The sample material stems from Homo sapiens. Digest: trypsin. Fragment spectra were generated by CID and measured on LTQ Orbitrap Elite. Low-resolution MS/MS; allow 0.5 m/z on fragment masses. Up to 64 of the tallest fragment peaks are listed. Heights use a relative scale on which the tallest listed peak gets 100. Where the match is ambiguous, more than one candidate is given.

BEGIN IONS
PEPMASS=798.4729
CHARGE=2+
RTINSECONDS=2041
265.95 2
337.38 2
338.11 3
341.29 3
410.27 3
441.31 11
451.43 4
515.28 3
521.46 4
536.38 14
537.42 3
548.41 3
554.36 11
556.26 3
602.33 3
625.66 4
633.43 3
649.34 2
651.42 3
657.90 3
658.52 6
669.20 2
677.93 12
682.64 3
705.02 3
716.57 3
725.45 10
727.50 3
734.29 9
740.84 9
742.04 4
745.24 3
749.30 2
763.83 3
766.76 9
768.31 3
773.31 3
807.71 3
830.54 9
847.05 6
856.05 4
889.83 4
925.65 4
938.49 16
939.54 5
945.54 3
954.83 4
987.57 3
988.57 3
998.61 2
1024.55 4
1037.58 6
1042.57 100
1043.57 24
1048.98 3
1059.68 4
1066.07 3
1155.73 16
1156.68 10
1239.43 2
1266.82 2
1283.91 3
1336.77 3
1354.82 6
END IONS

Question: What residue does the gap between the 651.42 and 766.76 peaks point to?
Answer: For a gap of 115.34, the match is aspartate (D), with residue mass 115.03.

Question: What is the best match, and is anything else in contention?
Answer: {"LKAKLPDATPTELAK": "99%"}

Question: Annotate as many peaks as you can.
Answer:
441.31 → b4
536.38 → b5-H2O
554.36 → b5
651.42 → b6
658.52 → y6
677.93 → y13^2+
725.45 → b14^2+
766.76 → b7
830.54 → y8
938.49 → b9
939.54 → b9 iso1
945.54 → y9
1024.55 → y10-H2O
1042.57 → y10
1043.57 → y10 iso1
1155.73 → y11
1156.68 → y11 iso1
1266.82 → y12-NH3
1283.91 → y12
1336.77 → y13-H2O
1354.82 → y13

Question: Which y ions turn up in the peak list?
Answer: y6, y8, y9, y10, y11, y12 and y13.

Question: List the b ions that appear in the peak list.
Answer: b4, b5, b6, b7, b9 and b14.